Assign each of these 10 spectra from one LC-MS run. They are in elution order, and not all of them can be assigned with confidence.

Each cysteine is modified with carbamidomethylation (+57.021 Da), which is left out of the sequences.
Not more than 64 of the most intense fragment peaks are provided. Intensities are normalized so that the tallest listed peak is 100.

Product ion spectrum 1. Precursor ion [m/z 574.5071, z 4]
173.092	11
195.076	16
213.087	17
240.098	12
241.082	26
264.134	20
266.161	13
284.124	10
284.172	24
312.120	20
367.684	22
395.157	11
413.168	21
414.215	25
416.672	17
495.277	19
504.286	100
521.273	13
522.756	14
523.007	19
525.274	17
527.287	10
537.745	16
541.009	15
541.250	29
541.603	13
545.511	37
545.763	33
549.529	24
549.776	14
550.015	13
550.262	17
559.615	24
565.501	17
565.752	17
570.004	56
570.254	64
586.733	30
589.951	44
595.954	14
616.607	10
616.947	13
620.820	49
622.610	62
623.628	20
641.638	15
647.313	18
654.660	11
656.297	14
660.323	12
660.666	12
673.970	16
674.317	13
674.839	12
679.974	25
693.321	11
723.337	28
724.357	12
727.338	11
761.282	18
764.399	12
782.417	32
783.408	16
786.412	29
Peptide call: QEATPRS(ph)PCT(ph)PKEQQLHK
Match confidence: about even, 60%
Alternatives: QEAT(ph)PRS(ph)PCTPKEQQLHK - less likely, 20%; QEAT(ph)PRSPCT(ph)PKEQQLHK - less likely, 10%
Source protein: Microtubule-associated protein 1A (Map1a, Q9QYR6) | Measured neutral mass: 2293.999 Da
Peak labels (best match):
240.098  b2-18
241.082  b2-17
266.161  y2-18
284.172  y2
312.120  b3-17
413.168  b4-17
416.672  b7-18^2
495.277  y8-18^2
504.286  y8^2
550.015  precursor-98^4
550.262  precursor-98^4 13C
570.004  precursor-18^4
570.254  precursor-17^4
622.610  y14^3
656.297  y15^3
679.974  y16^3
723.337  y11^2
764.399  y6-18
782.417  y6

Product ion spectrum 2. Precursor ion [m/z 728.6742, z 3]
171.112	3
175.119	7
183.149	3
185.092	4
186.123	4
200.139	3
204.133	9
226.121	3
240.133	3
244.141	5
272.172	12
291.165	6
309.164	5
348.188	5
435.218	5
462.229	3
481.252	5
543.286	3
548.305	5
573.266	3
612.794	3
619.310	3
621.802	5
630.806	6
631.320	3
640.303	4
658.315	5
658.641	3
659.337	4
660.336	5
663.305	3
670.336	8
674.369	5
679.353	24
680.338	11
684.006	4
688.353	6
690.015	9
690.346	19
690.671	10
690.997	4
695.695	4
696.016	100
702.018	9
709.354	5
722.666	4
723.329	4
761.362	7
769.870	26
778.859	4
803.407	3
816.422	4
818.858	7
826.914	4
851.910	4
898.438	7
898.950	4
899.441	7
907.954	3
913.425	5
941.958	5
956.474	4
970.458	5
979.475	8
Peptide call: RSPAS(ph)IDRQNTQSDISGSGK
Match confidence: more likely than not, 65%
Alternatives: RS(ph)PASIDRQNTQSDISGSGK - less likely, 20%; RSPASIDRQNTQS(ph)DISGSGK - less likely, 5%
Source protein: Signal-induced proliferation-associated 1-like protein 1 (Sipa1l1, Q8C0T5) | Measured neutral mass: 2183.001 Da
Peak labels (best match):
185.092  int. SP
186.123  y2-18
204.133  y2
244.141  b2
291.165  y3
348.188  y4
435.218  y5
481.252  b5-98
548.305  y6
680.338  y13-18^2
696.016  precursor-98^3
709.354  b7-98
722.666  precursor-18^3
769.870  b14-98^2
803.407  y15^2
818.858  b14^2
898.438  b17-98^2
913.425  y17-18^2
941.958  b18-98^2
970.458  b19-98^2
979.475  y10

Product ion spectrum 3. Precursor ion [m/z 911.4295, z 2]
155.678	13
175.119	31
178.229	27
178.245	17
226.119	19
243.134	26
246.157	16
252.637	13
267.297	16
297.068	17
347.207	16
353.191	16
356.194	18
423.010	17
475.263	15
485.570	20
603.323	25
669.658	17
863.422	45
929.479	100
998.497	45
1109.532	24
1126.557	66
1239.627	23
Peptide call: IEQNLQS(ph)PTQQQTAR
Match confidence: almost certain, 99%
Alternatives: none
Error: +1.4 ppm | Cleavages seen: 7 of 14 | Source protein: Serine/threonine-protein kinase ULK1 (Ulk1, O70405) | Measured neutral mass: 1820.844 Da | Order not shown by the fragments: I1-E2, Q3-S7, P8-Q10
Peak labels:
175.119  y1
243.134  b2
246.157  y2
347.207  y3
356.194  int. QNL
475.263  y4
603.323  y5
929.479  y8
998.497  y9-98
1126.557  y10-98

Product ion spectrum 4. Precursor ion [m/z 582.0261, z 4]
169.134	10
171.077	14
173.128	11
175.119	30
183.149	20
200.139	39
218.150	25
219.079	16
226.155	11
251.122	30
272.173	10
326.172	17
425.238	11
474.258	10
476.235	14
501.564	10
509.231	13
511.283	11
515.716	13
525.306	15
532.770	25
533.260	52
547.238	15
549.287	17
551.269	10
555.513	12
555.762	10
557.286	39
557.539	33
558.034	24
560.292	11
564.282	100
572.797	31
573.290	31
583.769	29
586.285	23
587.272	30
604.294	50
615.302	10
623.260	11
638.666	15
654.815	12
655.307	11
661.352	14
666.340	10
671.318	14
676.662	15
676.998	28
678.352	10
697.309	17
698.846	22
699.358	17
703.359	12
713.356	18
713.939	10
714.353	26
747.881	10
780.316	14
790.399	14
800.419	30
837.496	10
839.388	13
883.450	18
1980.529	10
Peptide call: AKPLDVKS(ph)PEAQT(ph)PVQEEAK
Match confidence: almost certain, 99%
Alternatives: none
Error: +2.2 ppm | Cleavages seen: 8 of 19 | Source protein: Neurofilament heavy polypeptide (Nefh, P19246) | Measured neutral mass: 2324.075 Da | Order not shown by the fragments: A1-K2, P3-D5, V6-E10, A11-T13, A19-K20
Peak labels:
200.139  b2
218.150  y2
326.172  int. PLD
425.238  int. PLDV
476.235  y4
509.231  b13^3
525.306  b5
557.539  precursor-98^4
564.282  b10-18^2
573.290  b10^2
586.285  y5-18
587.272  y5-17
604.294  y5
654.815  y12-98^2
703.359  y6
714.353  b13-98^2
800.419  y7
883.450  y8-98

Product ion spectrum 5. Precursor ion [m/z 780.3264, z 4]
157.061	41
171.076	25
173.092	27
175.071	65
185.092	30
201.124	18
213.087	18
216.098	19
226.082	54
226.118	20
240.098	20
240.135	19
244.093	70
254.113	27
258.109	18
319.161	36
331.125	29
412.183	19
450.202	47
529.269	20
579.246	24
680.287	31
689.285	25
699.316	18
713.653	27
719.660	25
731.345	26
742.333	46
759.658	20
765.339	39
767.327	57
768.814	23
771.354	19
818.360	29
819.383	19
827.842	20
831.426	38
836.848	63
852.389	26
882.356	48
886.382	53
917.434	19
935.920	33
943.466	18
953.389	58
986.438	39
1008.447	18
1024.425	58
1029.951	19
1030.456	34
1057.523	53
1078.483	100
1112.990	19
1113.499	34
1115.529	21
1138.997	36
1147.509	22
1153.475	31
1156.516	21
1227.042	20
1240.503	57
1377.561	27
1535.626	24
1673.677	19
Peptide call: SSSSTTASSS(ph)PSTVVHSAHSEAADSTEMGDK
Match confidence: more likely than not, 75%
Alternatives: SSSSTTASS(ph)SPSTVVHSAHSEAADSTEMGDK - less likely, 5%; SSSSTTAS(ph)SSPSTVVHSAHSEAADSTEMGDK - less likely, 5%
Source protein: MAP kinase-activating death domain protein (Madd, Q80U28) | Measured neutral mass: 3117.276 Da
Peak labels (best match):
157.061  b2-18
173.092  int. TA
175.071  b2
185.092  int. PS
201.124  int. TV
244.093  b3-18
258.109  int. AAD
319.161  y3
331.125  b4-18
450.202  y4
579.246  y5
680.287  y6
689.285  y13^2
767.327  y7
827.842  y16-18^2
836.848  y16^2
882.356  y8
886.382  y17^2
935.920  y18^2
953.389  y9
986.438  y19^2
1024.425  y10
1029.951  y20^2
1030.456  y20^2 13C
1078.483  y21^2
1112.990  y22-98^2
1113.499  y22-98^2 13C
1153.475  y11
1156.516  y23-98^2
1240.503  y12
1377.561  y13
1535.626  y15

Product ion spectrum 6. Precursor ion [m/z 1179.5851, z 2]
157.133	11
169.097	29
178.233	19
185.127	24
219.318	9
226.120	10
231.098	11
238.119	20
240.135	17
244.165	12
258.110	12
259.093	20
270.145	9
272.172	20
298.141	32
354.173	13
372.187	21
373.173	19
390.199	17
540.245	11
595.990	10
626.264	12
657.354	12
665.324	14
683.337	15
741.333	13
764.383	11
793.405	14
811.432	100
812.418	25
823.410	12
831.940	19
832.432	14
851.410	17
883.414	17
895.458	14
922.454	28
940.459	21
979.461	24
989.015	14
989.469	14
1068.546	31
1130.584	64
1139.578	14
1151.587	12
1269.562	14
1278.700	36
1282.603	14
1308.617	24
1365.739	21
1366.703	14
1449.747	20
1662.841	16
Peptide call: ALVTSGS(ph)PAESPLKEPGPAVQDK
Match confidence: about even, 55%
Alternatives: ALVTS(ph)GSPAESPLKEPGPAVQDK - less likely, 20%; ALVT(ph)SGSPAESPLKEPGPAVQDK - less likely, 15%
Source protein: Capping protein inhibiting regulator of actin like (Cracdl, E9Q3M9) | Measured neutral mass: 2357.156 Da
Peak labels (best match):
157.133  a2
169.097  int. PA
185.127  b2
226.120  int. GPA
298.141  int. PAE
372.187  y3-18
373.173  y3-17
390.199  y3
657.354  y6
793.405  y8-18
811.432  y8
823.410  y16-17^2
831.940  y16^2
851.410  b17^2
895.458  b10-98
922.454  y9-18
940.459  y9
989.015  y20-98^2
1130.584  precursor-98^2
1278.700  y12
1365.739  y13
1449.747  b15-98
1662.841  y16

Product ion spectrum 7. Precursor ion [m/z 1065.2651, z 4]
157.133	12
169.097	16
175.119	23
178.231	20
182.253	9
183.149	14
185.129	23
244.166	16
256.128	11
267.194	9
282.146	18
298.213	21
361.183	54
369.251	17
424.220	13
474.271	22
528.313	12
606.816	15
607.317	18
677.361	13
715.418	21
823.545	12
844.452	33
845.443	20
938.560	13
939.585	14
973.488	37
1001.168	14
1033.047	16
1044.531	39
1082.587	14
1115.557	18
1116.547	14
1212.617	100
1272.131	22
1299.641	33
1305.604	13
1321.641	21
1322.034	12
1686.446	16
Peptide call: IALALNKVDGPDVALKDSDQVAQS(ph)DGEESPAAEEQLLGER
Match confidence: about even, 40%
Alternatives: IALALNKVDGPDVALKDS(ph)DQVAQSDGEESPAAEEQLLGER - less likely, 35%; IALALNKVDGPDVALKDSDQVAQSDGEES(ph)PAAEEQLLGER - less likely, 15%
Source protein: Protein transport protein Sec31A (Sec31a, Q3UPL0) | Measured neutral mass: 4257.031 Da
Peak labels (best match):
157.133  a2
169.097  int. PA
175.119  y1
185.129  b2
256.128  int. SPA
298.213  b3
361.183  y3
369.251  b4
474.271  y4
606.816  y11^2
607.317  y11^2 13C
715.418  y6
823.545  b8
844.452  y7
938.560  b9
973.488  y8
1044.531  y9
1115.557  y10
1212.617  y11
1299.641  y12

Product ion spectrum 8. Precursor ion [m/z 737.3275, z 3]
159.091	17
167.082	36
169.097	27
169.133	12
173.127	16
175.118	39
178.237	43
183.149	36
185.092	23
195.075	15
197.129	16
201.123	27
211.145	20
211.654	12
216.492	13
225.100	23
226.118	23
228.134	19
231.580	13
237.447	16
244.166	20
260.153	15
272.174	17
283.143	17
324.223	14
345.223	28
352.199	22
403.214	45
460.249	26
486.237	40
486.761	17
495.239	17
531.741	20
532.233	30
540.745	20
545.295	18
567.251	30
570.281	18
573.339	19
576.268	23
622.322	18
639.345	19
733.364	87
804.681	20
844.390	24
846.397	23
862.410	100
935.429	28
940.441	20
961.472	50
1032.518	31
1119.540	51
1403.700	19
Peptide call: SHESLLS(ph)PCSAVECLDLGR
Match confidence: more likely than not, 75%
Alternatives: SHES(ph)LLSPCSAVECLDLGR - less likely, 15%; S(ph)HESLLSPCSAVECLDLGR - less likely, 10%
Source protein: RAS protein activator like 2 (Rasal2, E9PW37) | Measured neutral mass: 2208.961 Da
Peak labels (best match):
175.118  y1
225.100  b2
345.223  y3
460.249  y4
540.745  b10-98^2
573.339  y5
576.268  b11-98^2
733.364  y6
844.390  y7-18
862.410  y7
961.472  y8
1032.518  y9
1119.540  y10

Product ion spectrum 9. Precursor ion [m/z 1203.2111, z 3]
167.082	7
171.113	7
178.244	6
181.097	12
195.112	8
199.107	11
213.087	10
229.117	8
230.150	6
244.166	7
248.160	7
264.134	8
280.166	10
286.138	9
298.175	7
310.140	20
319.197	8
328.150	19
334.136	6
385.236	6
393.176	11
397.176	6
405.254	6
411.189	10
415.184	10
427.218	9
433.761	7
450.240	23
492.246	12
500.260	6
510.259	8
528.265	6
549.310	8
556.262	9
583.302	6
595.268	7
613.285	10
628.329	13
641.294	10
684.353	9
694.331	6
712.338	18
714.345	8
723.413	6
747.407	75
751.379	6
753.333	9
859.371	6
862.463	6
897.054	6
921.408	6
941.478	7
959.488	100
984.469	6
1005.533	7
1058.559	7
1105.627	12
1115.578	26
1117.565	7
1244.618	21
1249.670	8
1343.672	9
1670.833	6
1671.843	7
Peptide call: EMTKWNSNDFIDAFAS(ph)PTEVEGVPDPTVMATK
Match confidence: less likely, 30%
Alternatives: EMT(ph)KWNSNDFIDAFASPTEVEGVPDPTVMATK - less likely, 30%; EMTKWNS(ph)NDFIDAFASPTEVEGVPDPTVMATK - less likely, 25%
Source protein: Membrane-associated phosphatidylinositol transfer protein 1 (Pitpnm1, O35954) | Measured neutral mass: 3606.611 Da
Peak labels (best match):
171.113  int. PT-28
181.097  int. PT-18
199.107  int. PT
213.087  int. PD
229.117  int. ID
230.150  y2-18
248.160  y2
280.166  int. PTV-18
286.138  int. VEG
298.175  int. PTV
310.140  int. PDP
319.197  y3
328.150  int. PTE
411.189  int. PDPT
415.184  int. EVEG
427.218  int. PTEV
450.240  y4
510.259  int. PDPTV
549.310  y5
556.262  int. PTEVE
613.285  int. PTEVEG
641.294  int. PDPTVM
747.407  y7
859.371  b7-18
941.478  y9-18
959.488  y9
1058.559  y10
1115.578  y11
1244.618  y12
1343.672  y13
1670.833  y16
1671.843  y16 13C

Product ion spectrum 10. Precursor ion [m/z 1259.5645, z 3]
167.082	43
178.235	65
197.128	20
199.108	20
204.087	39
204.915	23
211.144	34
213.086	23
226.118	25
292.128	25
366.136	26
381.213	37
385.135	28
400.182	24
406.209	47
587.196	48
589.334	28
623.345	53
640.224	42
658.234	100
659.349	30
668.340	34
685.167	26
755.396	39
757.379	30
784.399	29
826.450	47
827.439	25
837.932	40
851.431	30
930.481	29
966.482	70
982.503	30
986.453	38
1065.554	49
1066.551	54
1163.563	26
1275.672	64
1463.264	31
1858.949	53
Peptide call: S(ph)DSDEAAPAAPS(ph)PPPSPLAPSPSTNPLVDVELESFK
Match confidence: less likely, 35%
Alternatives: SDS(ph)DEAAPAAPS(ph)PPPSPLAPSPSTNPLVDVELESFK - less likely, 25%; S(ph)DSDEAAPAAPSPPPS(ph)PLAPSPSTNPLVDVELESFK - less likely, 15%; SDS(ph)DEAAPAAPSPPPS(ph)PLAPSPSTNPLVDVELESFK - less likely, 15%
Source protein: Mitogen-activated protein kinase kinase kinase 10 (Map3k10, Q66L42) | Measured neutral mass: 3775.672 Da
Peak labels (best match):
381.213  y3
400.182  int. PSTN
587.196  b6-98
589.334  int. PPPSPL
623.345  y5
658.234  b7-98
685.167  b6
837.932  y15^2
966.482  y8
1065.554  y9
1066.551  y9 13C
1275.672  y11
1858.949  y17

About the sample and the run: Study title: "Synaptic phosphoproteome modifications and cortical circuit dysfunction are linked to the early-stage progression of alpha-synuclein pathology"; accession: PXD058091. organism=Mus musculus. Mice were injected in the cortex or striatum with mouse alpha-synuclein preformed fibrils (PFFs) or monomeric alpha-synuclein as control to model early synucleinopathy. Phosphoproteomics of sensorimotor cortex homogenates 3 months post-injection compares PFF- versus monomer-injected animals for each injection site. The sample: strain: C57; material: sensorimotor cortex homogenate; treatment: alpha-synuclein preformed fibrils; time: 3 months post-injection; extract: phosphopeptide enrichment (PolyMAC). Digestion enzyme: trypsin. The mass spectrometer used was Orbitrap Fusion Lumos, with HCD as the fragmentation method.